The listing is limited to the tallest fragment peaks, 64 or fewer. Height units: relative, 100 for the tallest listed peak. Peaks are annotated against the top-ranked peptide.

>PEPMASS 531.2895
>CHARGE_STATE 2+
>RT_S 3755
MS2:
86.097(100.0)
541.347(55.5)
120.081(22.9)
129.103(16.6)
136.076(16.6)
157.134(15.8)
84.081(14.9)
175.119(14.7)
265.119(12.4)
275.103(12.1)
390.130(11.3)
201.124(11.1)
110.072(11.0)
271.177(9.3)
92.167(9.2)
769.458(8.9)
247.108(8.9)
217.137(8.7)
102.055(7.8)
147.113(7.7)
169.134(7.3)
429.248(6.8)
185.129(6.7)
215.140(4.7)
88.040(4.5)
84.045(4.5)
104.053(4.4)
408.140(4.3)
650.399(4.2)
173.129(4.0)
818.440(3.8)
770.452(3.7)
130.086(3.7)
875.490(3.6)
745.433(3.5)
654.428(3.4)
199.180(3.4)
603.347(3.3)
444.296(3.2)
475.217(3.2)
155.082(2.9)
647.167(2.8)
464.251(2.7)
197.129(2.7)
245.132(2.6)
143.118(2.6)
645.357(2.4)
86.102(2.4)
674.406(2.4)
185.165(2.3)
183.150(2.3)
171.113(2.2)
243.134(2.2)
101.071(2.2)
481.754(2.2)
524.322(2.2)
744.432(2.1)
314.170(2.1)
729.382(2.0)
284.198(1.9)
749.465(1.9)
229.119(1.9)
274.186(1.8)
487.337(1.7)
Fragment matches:
175.119 → y_1
274.186 → y_2
444.296 → y_4
541.347 → y_5
271.177 → y_5^2
654.428 → y_6
769.458 → y_7
408.140 → b_3
524.322 → y_5-NH3
275.103 → b_2-H2O
390.130 → b_3-H2O
102.055 → a_1
265.119 → a_2
143.118 → int GL-CO
155.082 → int PG
171.113 → int GL
201.124 → int DI-CO
229.119 → int DI
84.045 → Imm-E-H2O
86.097 → Imm-L/I
88.040 → Imm-D
136.076 → Imm-Y
Call: EYDIPGLVR (99%)
Modifications: none
Calculated mass: 1060.5553 Da
Error: +8.6 ppm
Explained intensity: 57%
Backbone bonds with an ion: 6 of 8
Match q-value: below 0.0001
From protein: Tyrosine-protein phosphatase non-receptor type 5 (Ptpn5, P54830)
Residues: 292-300
Organism: Mus musculus
Precursor neutral mass: 1060.564 Da

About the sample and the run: Material from Mus musculus was analysed. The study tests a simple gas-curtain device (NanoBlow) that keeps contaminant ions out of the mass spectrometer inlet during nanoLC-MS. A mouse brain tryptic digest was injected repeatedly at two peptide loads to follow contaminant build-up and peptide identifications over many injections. Recorded for this sample: material: brain tryptic digest; dose: 100 ng peptide injected. Protein digestion was performed with trypsin. MS instrument: Q Exactive | fragmentation: HCD.